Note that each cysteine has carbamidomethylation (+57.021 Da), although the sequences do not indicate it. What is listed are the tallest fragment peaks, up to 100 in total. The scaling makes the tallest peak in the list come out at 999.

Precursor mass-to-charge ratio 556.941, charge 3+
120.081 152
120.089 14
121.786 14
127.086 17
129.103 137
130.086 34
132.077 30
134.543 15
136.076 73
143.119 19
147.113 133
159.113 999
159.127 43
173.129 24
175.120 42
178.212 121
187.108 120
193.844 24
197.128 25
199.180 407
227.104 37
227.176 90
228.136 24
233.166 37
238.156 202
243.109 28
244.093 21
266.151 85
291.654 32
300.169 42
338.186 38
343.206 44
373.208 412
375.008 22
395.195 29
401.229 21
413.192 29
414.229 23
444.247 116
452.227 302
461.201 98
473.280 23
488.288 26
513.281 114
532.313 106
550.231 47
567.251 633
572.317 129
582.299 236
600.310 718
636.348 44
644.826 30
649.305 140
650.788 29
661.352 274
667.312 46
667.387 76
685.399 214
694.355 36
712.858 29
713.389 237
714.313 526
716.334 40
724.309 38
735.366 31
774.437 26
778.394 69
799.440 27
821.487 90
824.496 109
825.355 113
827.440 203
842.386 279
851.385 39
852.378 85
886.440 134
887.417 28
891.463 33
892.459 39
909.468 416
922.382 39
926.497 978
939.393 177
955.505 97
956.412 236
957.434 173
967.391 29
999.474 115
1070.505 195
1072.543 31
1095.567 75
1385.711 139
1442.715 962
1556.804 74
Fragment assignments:
y1 175.120
y2 338.186
y3 452.227
y4 567.251
y5 714.313
y6 842.386
y7 956.412
b4 513.281
b5 600.310
b6 713.389
b7 827.440
b7^2 414.229
b8 955.505
y4-NH3 550.231
y6-NH3 825.355
y7-NH3 939.393
b2-NH3^2 127.086
b5-H2O 582.299
b5-H2O^2 291.654
a5 572.317
a6 685.399
a7 799.440
immonium F 120.081
immonium Y 136.076
Proposed peptides: {"IRDQSINQFDNYR": 0.99}
Modified residues: none
Theoretical neutral mass: 1667.8016 Da
Cleavages seen: 9 of 12
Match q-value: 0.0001
Precursor neutral mass: 1667.801 Da

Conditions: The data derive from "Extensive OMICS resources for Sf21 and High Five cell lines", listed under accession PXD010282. Species in the dataset: Spodoptera frugiperda and Trichoplusia ni. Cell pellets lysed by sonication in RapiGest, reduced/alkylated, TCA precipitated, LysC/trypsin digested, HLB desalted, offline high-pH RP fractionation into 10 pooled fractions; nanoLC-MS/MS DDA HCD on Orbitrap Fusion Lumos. Experimental condition: strain: High Five; material: cells; extract: tryptic peptides, high pH reversed-phase prefractionated; method: MaxQuant Andromeda peak list, HCD FTMS. The proteins were cleaved with trypsin. Note that fragments of known charge are reported as if singly charged.